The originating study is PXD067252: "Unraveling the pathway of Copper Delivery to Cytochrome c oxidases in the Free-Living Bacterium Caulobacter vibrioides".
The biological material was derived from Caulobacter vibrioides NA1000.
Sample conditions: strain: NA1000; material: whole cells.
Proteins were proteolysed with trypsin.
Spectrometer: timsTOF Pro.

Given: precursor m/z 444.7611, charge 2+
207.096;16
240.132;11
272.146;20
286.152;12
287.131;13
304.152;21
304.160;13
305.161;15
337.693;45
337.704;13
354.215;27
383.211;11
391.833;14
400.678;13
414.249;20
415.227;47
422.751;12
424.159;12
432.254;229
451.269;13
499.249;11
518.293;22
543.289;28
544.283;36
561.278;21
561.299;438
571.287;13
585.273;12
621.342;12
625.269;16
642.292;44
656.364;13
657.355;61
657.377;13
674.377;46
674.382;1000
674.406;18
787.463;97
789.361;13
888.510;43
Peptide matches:
1. TIIEKER (99%)
Chemical formula: C38H69N11O13 | Explained intensity: 82% | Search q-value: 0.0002 | Protein: CTP synthase (pyrG, B8GW64) | Location: 97-103 | Taxon: Caulobacter vibrioides | Neutral mass: 887.508 Da | Residues whose order the peaks leave open: E6-R7
Fragment annotation:
- 272.146: y4-H2O++
- 286.152: y2-H2O+
- 287.131: y2-NH3+
- 304.160: y2+
- 337.693: y5++
- 414.249: y3-H2O+
- 415.227: y3-NH3+
- 432.254: y3+
- 543.289: y4-H2O+
- 561.299: y4+
- 656.364: y5-H2O+
- 657.355: y5-NH3+
- 674.382: y5+
- 787.463: y6+
- 888.510: precursor+
Probably co-isolated: VFGSDAHR [z=2] - y3+ 383.211, y5+ 585.273, y6+ 642.292, y7+ 789.361